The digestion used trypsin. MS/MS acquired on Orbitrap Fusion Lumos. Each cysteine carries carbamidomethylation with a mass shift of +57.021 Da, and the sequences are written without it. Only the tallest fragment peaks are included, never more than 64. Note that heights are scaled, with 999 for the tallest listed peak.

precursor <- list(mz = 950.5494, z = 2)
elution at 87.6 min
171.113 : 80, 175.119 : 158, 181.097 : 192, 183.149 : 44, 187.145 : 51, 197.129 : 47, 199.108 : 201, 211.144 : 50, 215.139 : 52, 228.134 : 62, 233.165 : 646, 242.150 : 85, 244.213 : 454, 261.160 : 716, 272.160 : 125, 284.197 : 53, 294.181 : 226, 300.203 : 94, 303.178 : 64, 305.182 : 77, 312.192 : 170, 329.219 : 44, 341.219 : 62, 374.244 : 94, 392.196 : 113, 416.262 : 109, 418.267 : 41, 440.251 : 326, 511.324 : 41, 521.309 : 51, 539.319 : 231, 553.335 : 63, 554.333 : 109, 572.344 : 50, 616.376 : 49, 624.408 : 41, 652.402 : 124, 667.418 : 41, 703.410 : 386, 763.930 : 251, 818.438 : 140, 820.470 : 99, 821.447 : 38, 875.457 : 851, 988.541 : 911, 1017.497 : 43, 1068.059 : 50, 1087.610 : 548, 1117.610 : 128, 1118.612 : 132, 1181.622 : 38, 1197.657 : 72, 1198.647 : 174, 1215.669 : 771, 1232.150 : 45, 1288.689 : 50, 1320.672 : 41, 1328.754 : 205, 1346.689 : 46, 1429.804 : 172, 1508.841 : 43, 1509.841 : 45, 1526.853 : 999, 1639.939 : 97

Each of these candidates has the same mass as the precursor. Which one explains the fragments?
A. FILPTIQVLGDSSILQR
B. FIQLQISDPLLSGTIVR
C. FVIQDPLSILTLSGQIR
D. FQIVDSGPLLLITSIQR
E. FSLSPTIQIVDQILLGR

A - FILPTIQVLGDSSILQR.

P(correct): 99%
Ions assigned:
175.119,y1
303.178,y2
416.262,y3
616.376,y5
703.410,y6
818.438,y7
875.457,y8
988.541,y9
1087.610,y10
1215.669,y11
1328.754,y12
1429.804,y13
1526.853,y14
763.930,y14 2+
1639.939,y15
820.470,y15 2+
261.160,b2
374.244,b3
572.344,b5
1197.657,y11-H2O
1198.647,y11-NH3
1508.841,y14-H2O
554.333,b5-H2O
667.418,b6-H2O
233.165,a2
171.113,LG internal
181.097,PT-H2O internal
183.149,LP-CO internal
187.145,TI-CO internal
197.129,TI-H2O internal
199.108,PT internal
211.144,LP internal
215.139,TI internal
228.134,QV internal
242.150,IQ internal
294.181,LPT-H2O internal
312.192,LPT internal
341.219,IQV internal
440.251,PTIQ internal
539.319,PTIQV internal
652.402,PTIQVL internal
1509.841,y14-H2O M+1